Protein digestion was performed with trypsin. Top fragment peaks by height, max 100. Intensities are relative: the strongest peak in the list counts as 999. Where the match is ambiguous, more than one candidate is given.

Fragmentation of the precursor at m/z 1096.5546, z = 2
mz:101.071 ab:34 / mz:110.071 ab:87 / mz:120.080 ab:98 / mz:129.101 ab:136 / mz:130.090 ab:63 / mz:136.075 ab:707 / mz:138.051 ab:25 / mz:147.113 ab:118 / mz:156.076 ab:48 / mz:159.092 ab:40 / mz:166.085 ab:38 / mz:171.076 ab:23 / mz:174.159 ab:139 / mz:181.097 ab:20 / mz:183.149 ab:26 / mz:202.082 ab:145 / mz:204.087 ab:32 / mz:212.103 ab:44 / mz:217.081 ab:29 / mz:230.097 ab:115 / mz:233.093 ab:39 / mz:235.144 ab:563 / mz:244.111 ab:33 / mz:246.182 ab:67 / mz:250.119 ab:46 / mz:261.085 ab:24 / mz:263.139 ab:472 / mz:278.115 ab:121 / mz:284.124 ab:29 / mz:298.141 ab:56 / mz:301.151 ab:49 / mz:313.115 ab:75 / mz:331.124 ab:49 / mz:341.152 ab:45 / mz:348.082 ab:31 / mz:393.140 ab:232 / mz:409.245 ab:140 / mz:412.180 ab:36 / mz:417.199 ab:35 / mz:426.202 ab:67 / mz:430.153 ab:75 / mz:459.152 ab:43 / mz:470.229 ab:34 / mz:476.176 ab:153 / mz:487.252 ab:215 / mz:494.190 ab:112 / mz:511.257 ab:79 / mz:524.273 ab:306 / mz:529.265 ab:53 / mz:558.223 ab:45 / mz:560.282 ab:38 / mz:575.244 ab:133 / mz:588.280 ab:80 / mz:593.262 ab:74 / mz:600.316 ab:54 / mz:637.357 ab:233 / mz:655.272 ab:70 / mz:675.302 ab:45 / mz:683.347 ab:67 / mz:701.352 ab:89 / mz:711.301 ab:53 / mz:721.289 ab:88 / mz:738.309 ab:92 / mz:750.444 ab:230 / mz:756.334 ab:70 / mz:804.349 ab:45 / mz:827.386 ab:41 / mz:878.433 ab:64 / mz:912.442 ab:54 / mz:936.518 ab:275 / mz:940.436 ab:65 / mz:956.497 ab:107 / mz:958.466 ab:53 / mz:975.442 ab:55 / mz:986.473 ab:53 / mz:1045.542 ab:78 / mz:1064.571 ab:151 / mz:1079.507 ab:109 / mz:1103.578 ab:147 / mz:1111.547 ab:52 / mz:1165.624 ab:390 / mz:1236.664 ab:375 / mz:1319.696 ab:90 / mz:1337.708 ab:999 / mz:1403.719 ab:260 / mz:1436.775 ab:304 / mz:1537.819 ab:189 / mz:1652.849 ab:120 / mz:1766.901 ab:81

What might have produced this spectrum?
YVYNDTVTATQWLIDYVK [0.99]

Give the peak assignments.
{"101.07": "Imm-Q", "129.10": "y1-H2O", "136.08": "Imm-Y", "147.11": "y1", "159.09": "Imm-W", "217.08": "int DT", "235.14": "a2", "246.18": "y2", "250.12": "int YN-CO", "263.14": "b2", "278.12": "int YN", "301.15": "int ATQ", "313.12": "int NDT-H2O", "331.12": "int NDT", "393.14": "int YND", "409.25": "y3", "417.20": "int DTVT", "426.20": "b3", "494.19": "int YNDT", "524.27": "y4", "637.36": "y5", "655.27": "b5", "738.31": "b6-H2O", "750.44": "y6", "936.52": "y7", "1064.57": "y8", "1165.62": "y9", "1236.66": "y10", "1319.70": "y11-H2O", "1337.71": "y11", "1436.78": "y12", "1537.82": "y13", "1652.85": "y14", "1766.90": "y15"}